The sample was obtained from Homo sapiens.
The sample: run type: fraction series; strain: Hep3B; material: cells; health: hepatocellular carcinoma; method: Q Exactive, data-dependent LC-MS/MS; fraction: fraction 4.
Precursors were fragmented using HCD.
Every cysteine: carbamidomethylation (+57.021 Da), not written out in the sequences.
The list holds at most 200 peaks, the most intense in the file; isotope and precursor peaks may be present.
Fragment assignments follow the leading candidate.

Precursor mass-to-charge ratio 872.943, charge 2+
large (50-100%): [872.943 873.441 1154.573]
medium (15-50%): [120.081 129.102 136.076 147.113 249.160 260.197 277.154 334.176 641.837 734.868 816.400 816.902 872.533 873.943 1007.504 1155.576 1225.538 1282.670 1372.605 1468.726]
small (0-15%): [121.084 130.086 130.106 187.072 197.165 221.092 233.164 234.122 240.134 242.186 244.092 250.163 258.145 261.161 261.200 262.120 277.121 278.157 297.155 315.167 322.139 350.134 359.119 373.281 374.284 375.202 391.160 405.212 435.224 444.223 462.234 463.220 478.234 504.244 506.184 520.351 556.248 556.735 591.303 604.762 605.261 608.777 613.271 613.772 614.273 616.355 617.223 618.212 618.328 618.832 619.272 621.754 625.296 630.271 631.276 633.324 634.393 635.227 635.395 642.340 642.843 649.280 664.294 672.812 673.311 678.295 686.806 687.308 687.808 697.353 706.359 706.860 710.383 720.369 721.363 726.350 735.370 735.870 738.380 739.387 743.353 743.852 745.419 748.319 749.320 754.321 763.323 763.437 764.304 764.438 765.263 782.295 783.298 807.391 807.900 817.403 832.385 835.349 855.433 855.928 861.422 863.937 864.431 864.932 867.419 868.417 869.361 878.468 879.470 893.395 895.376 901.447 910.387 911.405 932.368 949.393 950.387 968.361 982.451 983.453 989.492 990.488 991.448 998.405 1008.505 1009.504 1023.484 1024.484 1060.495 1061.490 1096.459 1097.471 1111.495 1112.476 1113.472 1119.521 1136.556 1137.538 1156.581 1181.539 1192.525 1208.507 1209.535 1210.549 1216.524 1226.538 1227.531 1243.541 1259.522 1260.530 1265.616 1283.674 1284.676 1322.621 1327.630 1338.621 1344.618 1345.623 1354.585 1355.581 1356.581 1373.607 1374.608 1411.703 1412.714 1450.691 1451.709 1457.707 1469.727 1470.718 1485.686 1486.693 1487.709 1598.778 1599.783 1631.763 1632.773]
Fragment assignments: 147.11 -> y1; 260.20 -> y2; 373.28 -> y3; 520.35 -> y4; 634.39 -> y5; 763.44 -> y6; 878.47 -> y7; 1007.50 -> y8; 1154.57 -> y9; 1282.67 -> y10; 641.84 -> y10^2; 1411.70 -> y11; 706.36 -> y11^2; 1468.73 -> y12; 734.87 -> y12^2; 816.40 -> y13^2; 277.15 -> b2; 334.18 -> b3; 463.22 -> b4; 738.38 -> b6; 867.42 -> b7; 982.45 -> b8; 1111.50 -> b9; 556.25 -> b9^2; 1225.54 -> b10; 613.27 -> b10^2; 1372.61 -> b11; 686.81 -> b11^2; 1485.69 -> b12; 743.35 -> b12^2; 1598.78 -> b13; 129.10 -> y1-18; 130.09 -> y1-17; 242.19 -> y2-18; 745.42 -> y6-18; 989.49 -> y8-18; 1136.56 -> y9-18; 1137.54 -> y9-17; 633.32 -> y10-17^2; 697.35 -> y11-18^2; 726.35 -> y12-17^2; 807.39 -> y13-18^2; 720.37 -> b6-18; 721.36 -> b6-17; 1208.51 -> b10-17; 604.76 -> b10-17^2; 1354.59 -> b11-18; 1355.58 -> b11-17; 678.30 -> b11-17^2; 249.16 -> a2; 435.22 -> a4; 710.38 -> a6; 1344.62 -> a11; 863.94 -> prec-18^2; 872.94 -> prec^2; 187.07 -> internal-GE; 221.09 -> internal-YG; 233.16 -> internal-FI-28; 234.12 -> internal-NF-28; 240.13 -> internal-EK-18; 244.09 -> internal-EN; 258.15 -> internal-EK; 261.16 -> internal-FI; 262.12 -> internal-NF; 297.16 -> internal-GEK-18; 315.17 -> internal-GEK; 350.13 -> internal-YGE; 359.12 -> internal-DEN; 375.20 -> internal-NFI; 391.16 -> internal-ENF; 405.21 -> internal-EKF; 462.23 -> internal-GEKF; 504.24 -> internal-ENFI; 506.18 -> internal-DENF; 120.08 -> F immonium; 136.08 -> Y immonium; 121.08 -> F immonium isotope; 130.11 -> y1-18 isotope; 250.16 -> a2 isotope; 261.20 -> y2 isotope; 278.16 -> b2 isotope; 374.28 -> y3 isotope; 605.26 -> b10-17^2 isotope; 613.77 -> b10^2 isotope; 614.27 -> b10^2 2nd isotope; 635.40 -> y5 isotope; 642.34 -> y10^2 isotope; 642.84 -> y10^2 2nd isotope; 687.31 -> b11^2 isotope; 687.81 -> b11^2 2nd isotope; 706.86 -> y11^2 isotope; 735.37 -> y12^2 isotope; 735.87 -> y12^2 2nd isotope; 739.39 -> b6 isotope; 743.85 -> b12^2 isotope; 764.44 -> y6 isotope; 816.90 -> y13^2 isotope; 817.40 -> y13^2 2nd isotope; 864.43 -> prec-18^2 isotope; 864.93 -> prec-18^2 2nd isotope; 868.42 -> b7 isotope; 873.44 -> prec^2 isotope; 873.94 -> prec^2 2nd isotope; 879.47 -> y7 isotope; 983.45 -> b8 isotope; 990.49 -> y8-18 isotope; 1008.51 -> y8 isotope; 1009.50 -> y8 2nd isotope; 1155.58 -> y9 isotope; 1156.58 -> y9 2nd isotope; 1226.54 -> b10 isotope; 1227.53 -> b10 2nd isotope; 1283.67 -> y10 isotope; 1284.68 -> y10 2nd isotope; 1345.62 -> a11 isotope; 1356.58 -> b11-17 isotope; 1373.61 -> b11 isotope; 1374.61 -> b11 2nd isotope; 1412.71 -> y11 isotope; 1469.73 -> y12 isotope; 1486.69 -> b12 isotope; 1487.71 -> b12 2nd isotope; 1599.78 -> b13 isotope
Suggested sequence: IYGEKFEDENFILK
Conf.: 0.99
PTMs: none | Molecular formula: C82H121N17O25 | Cleavages seen: 13 of 13 | Taxon: Homo sapiens | Stretches of unproven order: none